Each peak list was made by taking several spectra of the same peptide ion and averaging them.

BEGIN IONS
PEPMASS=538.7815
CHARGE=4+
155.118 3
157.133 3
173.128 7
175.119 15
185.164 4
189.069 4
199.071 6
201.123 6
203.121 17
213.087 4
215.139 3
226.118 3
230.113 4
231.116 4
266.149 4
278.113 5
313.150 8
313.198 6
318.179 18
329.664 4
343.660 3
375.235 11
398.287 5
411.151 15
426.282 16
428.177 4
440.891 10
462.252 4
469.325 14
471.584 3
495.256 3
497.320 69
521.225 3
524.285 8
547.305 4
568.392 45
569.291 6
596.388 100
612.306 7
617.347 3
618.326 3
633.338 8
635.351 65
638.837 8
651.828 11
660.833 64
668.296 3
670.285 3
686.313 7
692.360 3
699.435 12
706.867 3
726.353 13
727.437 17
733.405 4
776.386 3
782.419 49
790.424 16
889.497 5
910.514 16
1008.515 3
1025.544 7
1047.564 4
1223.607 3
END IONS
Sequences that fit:
1. RGVLAVMPDM(cam)DKFPYTVR [85%]
2. RGVLAVMPD(cam)MDKFPYTVR [10%]
Localization is not certain.
Intensity explained: 61%; Bond coverage: 10 of 17; Protein: Polyribonucleotide nucleotidyltransferase (pnp, P05055); Position in protein: 409-426
Fragment ions (best match): 175.119 is y1 +R, 375.235 is y3 +TV, 635.351 is y5 +PY, 318.179 is y5(2+), 782.419 is y6 +F, 910.514 is y7 +K, 1025.544 is y8 +D, 313.198 is b3 +RGV, 426.282 is b4 +L, 497.320 is b5 +A, 596.388 is b6 +V, 617.347 is y5-H2O, 618.326 is y5-NH3, 1008.515 is y8-NH3, 398.287 is a4, 469.325 is a5, 568.392 is a6, 173.128 is internal-TV-CO, 201.123 is internal-TV, 203.121 is internal-VM-CO, 213.087 is internal-PD, 231.116 is internal-VM

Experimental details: Derived from Escherichia coli. MS/MS fragmentation: HCD.